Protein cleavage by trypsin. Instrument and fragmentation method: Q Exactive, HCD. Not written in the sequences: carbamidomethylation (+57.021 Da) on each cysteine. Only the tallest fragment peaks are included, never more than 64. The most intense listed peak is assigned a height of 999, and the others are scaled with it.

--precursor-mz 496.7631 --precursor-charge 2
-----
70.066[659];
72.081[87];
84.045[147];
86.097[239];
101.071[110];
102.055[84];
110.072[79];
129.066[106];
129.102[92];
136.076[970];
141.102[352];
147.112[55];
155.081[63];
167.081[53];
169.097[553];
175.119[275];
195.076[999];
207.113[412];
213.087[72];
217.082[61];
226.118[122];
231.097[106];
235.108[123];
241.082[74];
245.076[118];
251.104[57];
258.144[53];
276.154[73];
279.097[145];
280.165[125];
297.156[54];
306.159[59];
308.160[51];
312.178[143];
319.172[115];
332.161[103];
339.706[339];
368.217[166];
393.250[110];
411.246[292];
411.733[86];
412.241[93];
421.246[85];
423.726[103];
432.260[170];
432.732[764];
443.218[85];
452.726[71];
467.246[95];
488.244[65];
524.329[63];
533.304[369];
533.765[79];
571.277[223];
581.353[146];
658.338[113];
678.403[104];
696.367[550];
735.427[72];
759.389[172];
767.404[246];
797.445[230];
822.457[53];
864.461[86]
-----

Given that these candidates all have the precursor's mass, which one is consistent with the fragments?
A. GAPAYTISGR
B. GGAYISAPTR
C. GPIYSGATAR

GAPAYTISGR (A).

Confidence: secure
Ion assignments:
imm. Y: 136.076
y8^2: 432.732
imm. P: 70.066
internal AP: 169.097
y6: 696.367
internal AY-28: 207.113
y5: 533.304
internal AP-28: 141.102
y1: 175.119
y7: 767.404
imm. L/I: 86.097
y4: 432.260
internal AY: 235.108
b3: 226.118
y3: 319.172
a2: 101.071
b2: 129.066
internal PAY: 332.161
y8-18^2: 423.726
y8: 864.461
precursor-17^2: 488.244
b4: 297.156
internal ISG: 258.144